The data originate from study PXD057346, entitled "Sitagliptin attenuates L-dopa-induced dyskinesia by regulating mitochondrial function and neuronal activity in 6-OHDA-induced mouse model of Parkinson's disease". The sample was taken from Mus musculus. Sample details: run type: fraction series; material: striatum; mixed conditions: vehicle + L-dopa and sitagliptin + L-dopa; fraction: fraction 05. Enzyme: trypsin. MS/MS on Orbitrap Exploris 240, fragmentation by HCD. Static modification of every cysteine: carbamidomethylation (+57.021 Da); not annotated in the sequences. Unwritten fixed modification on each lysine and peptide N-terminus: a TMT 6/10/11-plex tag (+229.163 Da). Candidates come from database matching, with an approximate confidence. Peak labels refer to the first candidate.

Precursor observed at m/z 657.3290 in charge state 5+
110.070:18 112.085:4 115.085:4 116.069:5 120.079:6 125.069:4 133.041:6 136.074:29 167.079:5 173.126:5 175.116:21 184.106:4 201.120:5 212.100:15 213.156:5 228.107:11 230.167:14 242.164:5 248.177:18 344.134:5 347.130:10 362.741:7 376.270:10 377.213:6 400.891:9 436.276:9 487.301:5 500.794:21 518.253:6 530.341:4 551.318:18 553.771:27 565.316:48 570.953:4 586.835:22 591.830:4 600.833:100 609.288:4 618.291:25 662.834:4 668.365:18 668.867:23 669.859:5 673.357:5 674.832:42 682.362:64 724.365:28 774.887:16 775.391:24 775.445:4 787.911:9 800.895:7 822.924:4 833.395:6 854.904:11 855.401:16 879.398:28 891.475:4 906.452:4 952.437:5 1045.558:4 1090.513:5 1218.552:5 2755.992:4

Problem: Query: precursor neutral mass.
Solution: Computed: 3281.609 Da. Method: (m/z − 1.00728) × 5.

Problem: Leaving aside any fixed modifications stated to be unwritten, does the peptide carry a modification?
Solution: Negative.

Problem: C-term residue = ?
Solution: Arginine (R)

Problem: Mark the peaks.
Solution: 175.116 [y(1)] | 879.398 [y(7)] | 518.253 [y(8)^2] | 553.771 [y(9)^2] | 618.291 [y(10)^2] | 674.832 [y(11)^2] | 724.365 [y(12)^2] | 774.887 [y(13)^2] | 854.904 [y(14)^2] | 362.741 [b(2)^2] | 242.164 [b(2)^3] | 436.276 [b(3)^2] | 500.794 [b(4)^2] | 565.316 [b(5)^2] | 377.213 [b(5)^3] | 600.833 [b(6)^2] | 400.891 [b(6)^3] | 682.362 [b(7)^2] | 787.911 [b(9)^2] | 1218.552 [y(10)-NH3] | 609.288 [y(10)-H2O^2] | 591.830 [b(6)-H2O^2] | 673.357 [b(7)-H2O^2] | 173.126 [internal TV-CO] | 184.106 [internal PN-CO] | 201.120 [internal TV] | 212.100 [internal PN] | 213.156 [internal VL] | 110.070 [immonium H] | 112.085 [immonium R-NH3] | 120.079 [immonium F] | 133.041 [immonium C(cam)] | 136.074 [immonium Y] | 230.167 [tag ion] | 775.391 [y(13)^2+i] | 855.401 [y(14)^2+i]

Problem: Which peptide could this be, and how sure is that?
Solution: KHFEEAYPNCTVLEARPCYNVAR, 0.99

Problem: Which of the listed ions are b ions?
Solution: b2, b3, b4, b5, b6, b7 and b9.